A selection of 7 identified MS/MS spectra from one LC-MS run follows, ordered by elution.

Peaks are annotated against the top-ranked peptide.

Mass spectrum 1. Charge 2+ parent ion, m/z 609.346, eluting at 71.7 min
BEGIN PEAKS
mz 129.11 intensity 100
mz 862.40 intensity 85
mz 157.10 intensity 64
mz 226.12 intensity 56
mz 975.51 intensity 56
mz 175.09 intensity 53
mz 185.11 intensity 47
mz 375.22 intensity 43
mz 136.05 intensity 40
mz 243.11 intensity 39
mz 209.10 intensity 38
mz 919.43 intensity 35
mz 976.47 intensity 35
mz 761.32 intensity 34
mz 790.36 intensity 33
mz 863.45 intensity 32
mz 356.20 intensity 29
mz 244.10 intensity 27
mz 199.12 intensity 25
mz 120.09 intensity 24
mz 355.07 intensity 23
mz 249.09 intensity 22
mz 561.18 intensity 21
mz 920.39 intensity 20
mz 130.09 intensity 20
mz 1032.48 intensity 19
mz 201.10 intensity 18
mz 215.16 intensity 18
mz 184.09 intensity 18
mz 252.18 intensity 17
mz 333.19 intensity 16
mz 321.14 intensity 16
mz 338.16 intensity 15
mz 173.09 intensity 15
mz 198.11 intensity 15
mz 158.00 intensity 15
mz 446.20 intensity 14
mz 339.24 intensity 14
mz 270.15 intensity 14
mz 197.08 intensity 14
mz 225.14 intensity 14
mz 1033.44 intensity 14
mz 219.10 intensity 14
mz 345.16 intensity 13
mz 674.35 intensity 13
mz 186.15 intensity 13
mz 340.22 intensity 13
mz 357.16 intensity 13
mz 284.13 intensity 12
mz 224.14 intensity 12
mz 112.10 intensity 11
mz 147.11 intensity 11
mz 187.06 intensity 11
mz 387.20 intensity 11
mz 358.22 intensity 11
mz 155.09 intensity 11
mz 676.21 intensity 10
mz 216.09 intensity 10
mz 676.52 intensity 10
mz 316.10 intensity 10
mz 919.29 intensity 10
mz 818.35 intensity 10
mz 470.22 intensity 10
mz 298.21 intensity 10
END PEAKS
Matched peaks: 175.09 y1 +R | 375.22 y3 +LS | 561.18 y5 +AD | 674.35 y6 +L | 761.32 y7 +S | 862.40 y8 +T | 975.51 y9 +L | 243.11 b2 +NK | 356.20 b3 +L | 157.10 y1-18 | 225.14 b2-18 | 226.12 b2-17 | 338.16 b3-18 | 215.16 a2 | 863.45 y8+i | 976.47 y9+i
Top candidate: NKLTSLADLSR
Confidence: secure, 99%
Backbone bonds with an ion: 7 of 10
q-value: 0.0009
From protein: Glycine betaine-binding protein YehZ (yehZ, P33362)

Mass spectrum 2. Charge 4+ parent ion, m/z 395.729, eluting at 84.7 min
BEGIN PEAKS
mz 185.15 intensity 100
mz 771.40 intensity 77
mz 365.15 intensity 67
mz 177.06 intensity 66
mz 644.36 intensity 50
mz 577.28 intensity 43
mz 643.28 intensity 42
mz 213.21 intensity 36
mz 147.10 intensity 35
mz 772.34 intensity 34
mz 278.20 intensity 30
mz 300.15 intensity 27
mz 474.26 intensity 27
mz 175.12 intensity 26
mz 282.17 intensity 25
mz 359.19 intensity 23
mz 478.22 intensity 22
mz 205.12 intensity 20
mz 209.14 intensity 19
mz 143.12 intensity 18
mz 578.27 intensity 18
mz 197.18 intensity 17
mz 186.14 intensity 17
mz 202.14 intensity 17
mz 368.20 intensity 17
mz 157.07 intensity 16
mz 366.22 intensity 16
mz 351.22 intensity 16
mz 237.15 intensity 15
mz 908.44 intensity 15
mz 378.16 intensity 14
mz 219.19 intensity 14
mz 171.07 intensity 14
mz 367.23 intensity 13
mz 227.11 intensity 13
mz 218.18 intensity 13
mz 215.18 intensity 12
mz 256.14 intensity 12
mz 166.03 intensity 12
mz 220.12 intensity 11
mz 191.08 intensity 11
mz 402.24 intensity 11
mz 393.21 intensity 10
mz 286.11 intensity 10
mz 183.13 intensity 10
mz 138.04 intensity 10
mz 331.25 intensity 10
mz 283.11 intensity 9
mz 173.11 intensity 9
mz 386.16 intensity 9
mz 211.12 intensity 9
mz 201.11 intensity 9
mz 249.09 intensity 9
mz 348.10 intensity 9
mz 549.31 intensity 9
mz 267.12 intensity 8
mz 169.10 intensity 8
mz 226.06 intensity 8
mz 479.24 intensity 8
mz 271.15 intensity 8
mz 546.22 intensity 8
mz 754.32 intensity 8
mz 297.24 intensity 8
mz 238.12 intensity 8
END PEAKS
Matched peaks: 147.10 y1 +K | 771.40 y6 | 908.44 y7 +H | 171.07 b2 +IG | 474.26 b5 +FVG | 754.32 y6-17 | 300.15 b3-18 | 143.12 a2 | 772.34 y6+i
Top candidate: IGFVGVVHPELERK
Confidence: probable, 90%
Backbone bonds with an ion: 5 of 13
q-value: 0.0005
From protein: Phenylalanine--tRNA ligase beta subunit (pheT, Q8XE32)

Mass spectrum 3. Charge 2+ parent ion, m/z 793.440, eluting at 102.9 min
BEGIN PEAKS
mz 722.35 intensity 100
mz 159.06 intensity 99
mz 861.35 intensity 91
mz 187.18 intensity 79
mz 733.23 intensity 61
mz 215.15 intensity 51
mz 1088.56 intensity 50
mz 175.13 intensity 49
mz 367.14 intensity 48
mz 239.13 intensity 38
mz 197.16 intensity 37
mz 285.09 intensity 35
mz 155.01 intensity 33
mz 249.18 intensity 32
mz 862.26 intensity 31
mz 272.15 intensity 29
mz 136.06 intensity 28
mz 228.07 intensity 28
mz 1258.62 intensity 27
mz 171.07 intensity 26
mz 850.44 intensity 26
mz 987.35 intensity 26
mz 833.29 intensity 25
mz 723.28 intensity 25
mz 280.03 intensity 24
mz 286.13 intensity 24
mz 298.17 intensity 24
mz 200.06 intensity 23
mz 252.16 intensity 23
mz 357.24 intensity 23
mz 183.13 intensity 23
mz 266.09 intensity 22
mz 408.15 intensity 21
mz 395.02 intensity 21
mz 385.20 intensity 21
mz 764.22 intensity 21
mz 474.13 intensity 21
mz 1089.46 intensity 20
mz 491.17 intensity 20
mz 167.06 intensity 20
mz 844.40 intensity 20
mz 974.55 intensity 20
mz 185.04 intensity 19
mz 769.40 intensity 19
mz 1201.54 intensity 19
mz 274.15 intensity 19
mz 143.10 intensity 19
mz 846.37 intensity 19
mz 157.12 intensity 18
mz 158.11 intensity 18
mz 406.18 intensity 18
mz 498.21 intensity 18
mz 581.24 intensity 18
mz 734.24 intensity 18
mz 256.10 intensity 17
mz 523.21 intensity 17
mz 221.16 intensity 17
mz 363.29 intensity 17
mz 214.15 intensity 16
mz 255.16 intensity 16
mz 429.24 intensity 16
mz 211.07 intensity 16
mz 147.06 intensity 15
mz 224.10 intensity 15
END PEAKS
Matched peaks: 147.06 y1 +K | 491.17 y4 +MGR | 764.22 y7 +SGE | 861.35 y8 +P | 974.55 y9 +L | 1088.56 y10 +N | 1201.54 y11 +L | 1258.62 y12 +G | 215.15 b2 +IT | 385.20 b4 +IG | 498.21 b5 +L | 285.09 y2-18 | 844.40 y8-17 | 197.16 b2-18 | 367.14 b4-18 | 187.18 a2 | 357.24 a4 | 862.26 y8+i | 1089.46 y10+i
Top candidate: ITIGLNLPSGEMGRK
Confidence: secure, 99%
Backbone bonds with an ion: 9 of 14
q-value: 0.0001
From protein: Aspartate carbamoyltransferase regulatory chain (pyrI, P0A7F5)

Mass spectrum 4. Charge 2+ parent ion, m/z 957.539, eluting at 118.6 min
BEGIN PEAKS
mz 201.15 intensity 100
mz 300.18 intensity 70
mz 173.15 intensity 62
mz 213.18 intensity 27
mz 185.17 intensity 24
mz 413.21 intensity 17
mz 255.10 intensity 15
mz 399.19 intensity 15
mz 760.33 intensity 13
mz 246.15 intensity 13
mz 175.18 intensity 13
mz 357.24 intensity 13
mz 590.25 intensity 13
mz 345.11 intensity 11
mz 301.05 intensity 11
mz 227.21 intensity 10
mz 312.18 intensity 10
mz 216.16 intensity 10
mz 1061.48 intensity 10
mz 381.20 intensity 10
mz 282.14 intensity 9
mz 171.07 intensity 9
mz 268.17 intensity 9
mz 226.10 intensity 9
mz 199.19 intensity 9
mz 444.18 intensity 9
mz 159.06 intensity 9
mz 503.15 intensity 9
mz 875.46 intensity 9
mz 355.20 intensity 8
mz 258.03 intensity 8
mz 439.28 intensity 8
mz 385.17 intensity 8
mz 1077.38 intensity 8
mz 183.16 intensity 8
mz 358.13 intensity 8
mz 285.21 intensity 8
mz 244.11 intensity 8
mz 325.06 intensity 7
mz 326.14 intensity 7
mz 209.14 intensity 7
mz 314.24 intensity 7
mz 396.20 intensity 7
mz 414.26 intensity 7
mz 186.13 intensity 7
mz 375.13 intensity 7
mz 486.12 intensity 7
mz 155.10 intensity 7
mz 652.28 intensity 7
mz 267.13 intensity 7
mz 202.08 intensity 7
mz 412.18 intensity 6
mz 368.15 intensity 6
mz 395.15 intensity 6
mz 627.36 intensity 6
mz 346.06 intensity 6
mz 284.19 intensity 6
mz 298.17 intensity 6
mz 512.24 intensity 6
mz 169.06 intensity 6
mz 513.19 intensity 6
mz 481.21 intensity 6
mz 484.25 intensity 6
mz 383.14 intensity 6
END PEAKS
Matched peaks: 246.15 y2 +VK | 375.13 y3 +E | 503.15 y4 +Q | 590.25 y5 +S | 760.33 y7 +GL | 875.46 y8 +D | 1061.48 y9 +W | 652.28 y11(2+) +NK | 201.15 b2 +SL | 300.18 b3 +V | 413.21 b4 +I | 512.24 b5 +V | 357.24 y3-18 | 486.12 y4-17 | 183.16 b2-18 | 282.14 b3-18 | 395.15 b4-18 | 396.20 b4-17 | 173.15 a2 | 385.17 a4 | 484.25 a5 | 159.06 immonium W | 414.26 b4+i
Top candidate: SLVIVVNKWDGLSQEVK
Confidence: secure, 99%
Backbone bonds with an ion: 12 of 16
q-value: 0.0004
From protein: GTPase Der (der, P0A6P6)

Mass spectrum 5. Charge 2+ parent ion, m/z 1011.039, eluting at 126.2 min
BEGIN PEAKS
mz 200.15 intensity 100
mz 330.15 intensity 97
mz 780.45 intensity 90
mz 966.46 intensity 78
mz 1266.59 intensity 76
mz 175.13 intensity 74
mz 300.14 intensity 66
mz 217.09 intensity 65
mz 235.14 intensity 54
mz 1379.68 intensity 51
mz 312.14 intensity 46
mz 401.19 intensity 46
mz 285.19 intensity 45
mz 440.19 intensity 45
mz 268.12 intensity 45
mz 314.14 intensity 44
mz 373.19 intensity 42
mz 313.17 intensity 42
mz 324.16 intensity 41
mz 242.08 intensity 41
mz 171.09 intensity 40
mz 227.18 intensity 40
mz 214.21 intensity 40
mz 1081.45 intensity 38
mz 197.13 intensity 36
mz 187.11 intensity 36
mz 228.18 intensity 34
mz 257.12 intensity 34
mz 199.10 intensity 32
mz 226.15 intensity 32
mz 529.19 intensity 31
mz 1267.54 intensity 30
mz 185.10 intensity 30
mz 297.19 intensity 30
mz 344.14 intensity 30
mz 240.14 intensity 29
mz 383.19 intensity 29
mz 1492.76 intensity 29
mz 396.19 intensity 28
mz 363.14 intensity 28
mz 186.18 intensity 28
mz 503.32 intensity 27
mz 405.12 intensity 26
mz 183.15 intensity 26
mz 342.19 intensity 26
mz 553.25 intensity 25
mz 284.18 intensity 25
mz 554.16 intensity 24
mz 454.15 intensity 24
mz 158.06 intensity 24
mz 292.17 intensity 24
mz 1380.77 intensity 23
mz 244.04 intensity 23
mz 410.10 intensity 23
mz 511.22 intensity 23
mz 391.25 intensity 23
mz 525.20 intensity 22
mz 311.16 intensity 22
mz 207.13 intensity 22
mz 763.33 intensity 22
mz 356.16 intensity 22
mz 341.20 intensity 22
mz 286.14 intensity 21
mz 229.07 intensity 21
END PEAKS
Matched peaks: 175.13 y1 +R | 312.14 y2 +H | 440.19 y3 +Q | 553.25 y4 +L | 780.45 y6 +NL | 966.46 y8 +AD | 1081.45 y9 +D | 1266.59 y11 +GK | 1379.68 y12 +L | 1492.76 y13 +L | 217.09 b2 +TD | 330.15 b3 +I | 401.19 b4 +A | 529.19 b5 +Q | 158.06 y1-17 | 763.33 y6-17 | 199.10 b2-18 | 383.19 b4-18 | 511.22 b5-18 | 373.19 a4 | 1267.54 y11+i | 1380.77 y12+i
Top candidate: TDIAQLLGKDADNLLQHR
Confidence: secure, 99%
Backbone bonds with an ion: 13 of 17
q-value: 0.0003
From protein: Fructose-bisphosphate aldolase class 1 (fbaB, P0A991)

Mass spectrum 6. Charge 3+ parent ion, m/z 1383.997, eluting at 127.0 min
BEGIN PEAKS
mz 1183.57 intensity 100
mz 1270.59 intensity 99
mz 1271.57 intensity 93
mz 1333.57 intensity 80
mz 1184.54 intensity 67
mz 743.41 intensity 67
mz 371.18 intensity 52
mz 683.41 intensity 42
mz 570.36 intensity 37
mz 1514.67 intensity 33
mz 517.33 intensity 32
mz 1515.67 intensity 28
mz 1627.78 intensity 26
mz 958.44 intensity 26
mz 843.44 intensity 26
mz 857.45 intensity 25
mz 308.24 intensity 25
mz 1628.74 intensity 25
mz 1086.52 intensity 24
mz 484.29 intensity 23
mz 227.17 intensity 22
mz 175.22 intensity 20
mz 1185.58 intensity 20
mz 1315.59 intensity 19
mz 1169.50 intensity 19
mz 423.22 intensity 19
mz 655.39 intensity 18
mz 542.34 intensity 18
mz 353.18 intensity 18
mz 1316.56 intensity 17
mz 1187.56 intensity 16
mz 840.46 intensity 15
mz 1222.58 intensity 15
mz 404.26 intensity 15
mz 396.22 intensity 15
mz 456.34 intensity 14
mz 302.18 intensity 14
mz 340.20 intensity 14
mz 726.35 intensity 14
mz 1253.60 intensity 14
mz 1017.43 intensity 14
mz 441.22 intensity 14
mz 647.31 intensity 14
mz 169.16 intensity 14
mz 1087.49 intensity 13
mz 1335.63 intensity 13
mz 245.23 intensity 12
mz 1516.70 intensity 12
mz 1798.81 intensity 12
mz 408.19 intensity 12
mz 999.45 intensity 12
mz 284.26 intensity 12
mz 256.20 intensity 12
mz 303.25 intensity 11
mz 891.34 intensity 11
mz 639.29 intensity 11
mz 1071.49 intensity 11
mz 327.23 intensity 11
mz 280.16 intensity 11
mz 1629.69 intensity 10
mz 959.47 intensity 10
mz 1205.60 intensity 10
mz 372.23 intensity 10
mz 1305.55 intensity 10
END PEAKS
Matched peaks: 175.22 y1 +R | 404.26 y3 +TQ | 517.33 y4 +L | 743.41 y6 +PE | 857.45 y7 +N | 958.44 y8 +T | 1183.57 y11 +PGA | 1270.59 y12 +S | 1514.67 y14 +MI | 1627.78 y15 +L | 570.36 b5 | 683.41 b6 +L | 843.44 b7 +C(+57.02) | 1017.43 b9 +SS | 1333.57 b12 +STQ | 726.35 y6-17 | 840.46 y7-17 | 999.45 b9-18 | 1187.56 b11-18 | 1315.59 b12-18 | 1798.81 b17-18 | 542.34 a5 | 655.39 a6 | 1205.60 b11 or b22(2+) | 959.47 y8+i | 1184.54 y11+i | 1271.57 y12+i | 1515.67 y14+i | 1628.74 y15+i
Top candidate: YVIGHLC(+57.02)SSSTQPASDIYEDEGILMISPGATNPELTQR
Confidence: probable, 90%
Backbone bonds with an ion: 15 of 37
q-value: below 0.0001
From protein: Leucine-specific-binding protein (livK, P04816)

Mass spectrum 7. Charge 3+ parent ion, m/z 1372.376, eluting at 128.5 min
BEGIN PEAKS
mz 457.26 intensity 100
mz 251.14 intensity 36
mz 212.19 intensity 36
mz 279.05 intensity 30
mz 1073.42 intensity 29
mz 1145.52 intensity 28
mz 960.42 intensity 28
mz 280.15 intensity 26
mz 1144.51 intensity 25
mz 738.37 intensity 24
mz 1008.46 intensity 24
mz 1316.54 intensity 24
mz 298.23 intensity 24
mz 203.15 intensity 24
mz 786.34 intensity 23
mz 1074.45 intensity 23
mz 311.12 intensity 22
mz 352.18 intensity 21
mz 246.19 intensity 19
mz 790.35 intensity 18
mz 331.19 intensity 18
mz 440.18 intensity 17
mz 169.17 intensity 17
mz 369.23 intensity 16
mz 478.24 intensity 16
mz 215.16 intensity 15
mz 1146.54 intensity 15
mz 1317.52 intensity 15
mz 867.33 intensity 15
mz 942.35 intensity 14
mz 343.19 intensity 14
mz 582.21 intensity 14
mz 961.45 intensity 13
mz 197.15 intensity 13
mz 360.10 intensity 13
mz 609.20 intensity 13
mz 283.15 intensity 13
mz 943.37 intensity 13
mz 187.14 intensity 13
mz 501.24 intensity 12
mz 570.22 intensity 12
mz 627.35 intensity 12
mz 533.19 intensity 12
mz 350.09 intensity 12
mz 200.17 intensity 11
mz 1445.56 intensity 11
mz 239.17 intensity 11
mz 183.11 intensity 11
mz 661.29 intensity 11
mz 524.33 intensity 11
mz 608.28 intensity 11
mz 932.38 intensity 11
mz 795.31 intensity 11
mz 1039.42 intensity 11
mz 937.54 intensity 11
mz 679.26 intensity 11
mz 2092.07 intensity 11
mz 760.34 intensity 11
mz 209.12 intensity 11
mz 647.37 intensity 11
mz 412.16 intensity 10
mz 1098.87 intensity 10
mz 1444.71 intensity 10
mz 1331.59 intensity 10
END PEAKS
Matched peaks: 246.19 y2 +VK | 360.10 y3 +N | 457.26 y4 +P | 570.22 y5 +L | 627.35 y6 +G | 790.35 y7 +Y | 937.54 y8 +F | 1008.46 y9 +A | 1145.52 y10 +H | 279.05 b2 +FM | 350.09 b3 +A | 478.24 b4 +Q | 609.20 b5 +M | 412.16 b7(2+) +LT | 960.42 b8 +H | 1073.42 b9 +I | 1144.51 b10 +A | 1316.54 b12 +GD | 1444.71 b13 +K | 343.19 y3-17 | 440.18 y4-17 | 942.35 b8-18 | 251.14 a2 | 795.31 a7 | 932.38 a8 | 961.45 b8+i | 1146.54 y10+i | 1317.52 b12+i
Top candidate: FMAQMLTHIAGDKPVTILTATSGDTGAAVAHAFYGLPNVK
Confidence: probable, 90%
Backbone bonds with an ion: 19 of 39
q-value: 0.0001
From protein: Threonine synthase (thrC, P00934)

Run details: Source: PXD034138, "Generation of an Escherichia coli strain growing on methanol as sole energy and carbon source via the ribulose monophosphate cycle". The sample analysed here came from Escherichia coli. The study compares the proteome of an ancestral methanol-dependent Escherichia coli strain (BW25113 ΔfrmA ΔtpiA expressing mdh, hps and phi) grown on methanol plus pyruvate with that of an evolved synthetic methylotroph grown on methanol alone. Five biological replicate cultures per strain were harvested at mid-exponential phase and analysed by label-free proteomics. Sample conditions: material: cells. Peptides were generated by digestion with trypsin. The mass spectrometer used for acquisition was Orbitrap Fusion Lumos. Fragments were measured at unit resolution, so match them within 0.5 m/z.